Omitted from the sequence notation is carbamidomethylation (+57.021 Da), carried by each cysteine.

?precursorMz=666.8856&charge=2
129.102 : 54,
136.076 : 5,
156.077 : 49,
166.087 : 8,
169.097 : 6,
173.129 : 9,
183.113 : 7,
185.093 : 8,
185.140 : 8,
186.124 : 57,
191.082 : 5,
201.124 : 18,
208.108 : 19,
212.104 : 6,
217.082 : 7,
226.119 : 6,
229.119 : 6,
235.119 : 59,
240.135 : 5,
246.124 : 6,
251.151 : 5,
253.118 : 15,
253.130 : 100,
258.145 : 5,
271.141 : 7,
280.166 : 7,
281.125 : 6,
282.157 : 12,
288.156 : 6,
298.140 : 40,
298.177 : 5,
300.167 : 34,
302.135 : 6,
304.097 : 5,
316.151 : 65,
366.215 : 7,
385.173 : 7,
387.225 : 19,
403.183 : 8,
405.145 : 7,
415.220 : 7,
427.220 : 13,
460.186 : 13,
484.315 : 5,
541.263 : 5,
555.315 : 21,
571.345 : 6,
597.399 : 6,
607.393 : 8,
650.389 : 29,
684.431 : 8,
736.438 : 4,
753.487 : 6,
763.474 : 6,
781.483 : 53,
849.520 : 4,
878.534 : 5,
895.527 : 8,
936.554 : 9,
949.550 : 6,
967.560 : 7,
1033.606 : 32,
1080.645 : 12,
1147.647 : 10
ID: GKNPSLEKLLPH
Match confidence: very strong
Chemical formula: C60H101N17O17; Theoretical neutral mass: 1331.7561 Da; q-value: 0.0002; Source protein: Large ribosomal subunit protein uL10 (rplp-0, Q93572); Peptide ends: one end was not made by the enzyme
Ions assigned: y2 = 253.130 | y2-H2O = 235.119 | b2 = 186.124 | y1 = 156.077 | b3 = 300.167 | y9 = 1033.606 | int. PSLEK = 555.315 | int. PSLE = 427.220 | b3-H2O = 282.157 | b10 = 1080.645 | y10 = 1147.647 | y8 = 936.554 | y5 = 607.393 | b9 = 967.560 | y3 = 366.215 | int. PSL-H2O = 280.166 | b2-NH3 = 169.097 | b9-H2O = 949.550 | int. LEKL = 484.315 | int. PSL = 298.177 | y6 = 736.438 | y7 = 849.520

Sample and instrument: The sample was taken from Caenorhabditis elegans. The sample: strain: syp-4::ha(ie29); gfp::cosa-1(meIs8); genotype: HA-tagged SYP-4, GFP-tagged COSA-1; material: meiotic nuclei from germline; time: young adult (48 hours after L1); medium: peptone-enriched nematode growth medium with E. coli OP50; treatment: bait: anti-HA antibody (SYP-4::HA); extract: anti-HA immunoprecipitation, in-gel digestion. Cleaved with chymotrypsin.